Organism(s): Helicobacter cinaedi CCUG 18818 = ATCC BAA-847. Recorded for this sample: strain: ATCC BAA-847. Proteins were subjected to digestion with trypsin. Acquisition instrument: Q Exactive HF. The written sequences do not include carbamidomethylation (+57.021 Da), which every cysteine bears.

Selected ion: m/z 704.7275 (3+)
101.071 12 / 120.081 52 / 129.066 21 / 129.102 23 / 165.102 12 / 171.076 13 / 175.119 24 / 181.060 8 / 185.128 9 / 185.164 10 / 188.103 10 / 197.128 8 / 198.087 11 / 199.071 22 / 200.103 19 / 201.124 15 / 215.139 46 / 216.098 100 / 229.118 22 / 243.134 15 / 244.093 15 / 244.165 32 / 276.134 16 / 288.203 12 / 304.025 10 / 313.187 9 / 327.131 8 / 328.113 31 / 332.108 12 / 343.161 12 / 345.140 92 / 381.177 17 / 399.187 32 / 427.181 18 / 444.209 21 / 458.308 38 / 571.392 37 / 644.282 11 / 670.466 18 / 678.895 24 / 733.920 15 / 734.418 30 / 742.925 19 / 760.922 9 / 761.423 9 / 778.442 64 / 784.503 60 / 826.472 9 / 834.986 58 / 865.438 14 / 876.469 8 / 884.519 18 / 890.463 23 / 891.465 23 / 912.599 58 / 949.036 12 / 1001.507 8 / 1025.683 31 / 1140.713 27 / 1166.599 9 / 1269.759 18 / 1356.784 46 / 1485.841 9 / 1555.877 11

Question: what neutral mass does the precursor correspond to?
Result 2111.161 Da; calc: (m/z − 1.00728) × 3.

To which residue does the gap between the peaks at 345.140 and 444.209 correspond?
The two peaks differ by 99.069; this matches valine (V), residue mass 99.068.

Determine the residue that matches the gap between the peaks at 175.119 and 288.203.
A residue mass of 113.084, that of leucine or isoleucine (L/I), matches the observed gap of 113.084.

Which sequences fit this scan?
  TNEVIAQSEDIKNVIGIIR (99%)

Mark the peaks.
mz,ion
101.071,Q immonium
175.119,y1
185.128,internal IA
188.103,a2
198.087,b2-H2O
199.071,b2-NH3
200.103,internal AQ
201.124,internal EV-CO
216.098,b2
229.118,internal EV
244.093,internal NE
288.203,y2
313.187,internal IAQ
327.131,b3-H2O
328.113,b3-NH3
332.108,internal SED
343.161,internal NEV
345.140,b3
427.181,b4-NH3
444.209,b4
458.308,y4
571.392,y5
670.466,y6
678.895,y12++
733.920,y13-H2O++
734.418,y13-NH3++
742.925,y13++
778.442,y14++
784.503,y7
826.472,y15-NH3++
834.986,y15++
884.519,y16++
912.599,y8
949.036,y17++
1025.683,y9
1140.713,y10
1269.759,y11
1356.784,y12
1555.877,y14

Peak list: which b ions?
b2, b3 and b4.

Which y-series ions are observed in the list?
y1, y2, y4, y5, y6, y7, y8, y9, y10, y11, y12, y13, y14, y15, y16 and y17.